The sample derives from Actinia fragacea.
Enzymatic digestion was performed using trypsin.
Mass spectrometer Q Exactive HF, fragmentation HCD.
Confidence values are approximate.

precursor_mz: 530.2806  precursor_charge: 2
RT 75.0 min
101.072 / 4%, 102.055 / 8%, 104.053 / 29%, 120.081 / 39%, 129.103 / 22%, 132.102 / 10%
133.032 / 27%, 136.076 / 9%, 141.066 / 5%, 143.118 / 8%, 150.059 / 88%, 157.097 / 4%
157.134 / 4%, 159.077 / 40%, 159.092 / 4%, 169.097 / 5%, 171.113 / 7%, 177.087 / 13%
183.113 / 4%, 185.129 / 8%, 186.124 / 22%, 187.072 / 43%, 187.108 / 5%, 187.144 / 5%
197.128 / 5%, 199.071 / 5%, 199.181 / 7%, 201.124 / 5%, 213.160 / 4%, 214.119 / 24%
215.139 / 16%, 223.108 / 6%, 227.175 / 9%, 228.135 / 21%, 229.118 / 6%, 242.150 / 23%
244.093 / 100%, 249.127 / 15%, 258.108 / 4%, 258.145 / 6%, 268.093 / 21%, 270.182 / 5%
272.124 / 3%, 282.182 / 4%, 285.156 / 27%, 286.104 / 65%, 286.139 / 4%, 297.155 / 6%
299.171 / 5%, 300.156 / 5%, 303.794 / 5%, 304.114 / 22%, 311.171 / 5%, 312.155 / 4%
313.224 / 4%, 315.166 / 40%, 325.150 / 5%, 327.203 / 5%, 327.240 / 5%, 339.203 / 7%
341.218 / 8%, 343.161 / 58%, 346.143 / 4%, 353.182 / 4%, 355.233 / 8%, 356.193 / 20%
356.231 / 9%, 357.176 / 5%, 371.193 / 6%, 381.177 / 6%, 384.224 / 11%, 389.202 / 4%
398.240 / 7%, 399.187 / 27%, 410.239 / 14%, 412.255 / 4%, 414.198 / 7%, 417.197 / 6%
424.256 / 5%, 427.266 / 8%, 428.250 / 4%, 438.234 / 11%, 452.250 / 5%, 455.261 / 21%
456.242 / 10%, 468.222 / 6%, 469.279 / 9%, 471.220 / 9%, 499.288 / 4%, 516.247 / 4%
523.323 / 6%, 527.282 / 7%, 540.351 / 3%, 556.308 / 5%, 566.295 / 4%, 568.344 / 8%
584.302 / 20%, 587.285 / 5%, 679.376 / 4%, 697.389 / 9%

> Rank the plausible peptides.
DAGVIAGLNVM 99%

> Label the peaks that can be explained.
ion	m/z
y1	150.06
y2	249.13
b2	187.07
b3	244.09
b4	343.16
b5	456.24
b6	527.28
b7	584.30
b8	697.39
y3-NH3	346.14
y5-NH3	516.25
y6-NH3	587.29
b4-H2O	325.15
b5-H2O	438.23
b7-H2O	566.30
b8-H2O	679.38
a2	159.08
a4	315.17
a5	428.25
a6	499.29
a7	556.31
int(AGV)	228.14
int(IAG)	242.15
int(GVI)	270.18
int(GLN)	285.16
int(LNV)	327.20
int(AGVI)	341.22
int(IAGL)	355.23
int(AGLN)	356.19
int(GLNV)	384.22
imm. M	104.05

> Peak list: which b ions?
b2, b3, b4, b5, b6, b7 and b8.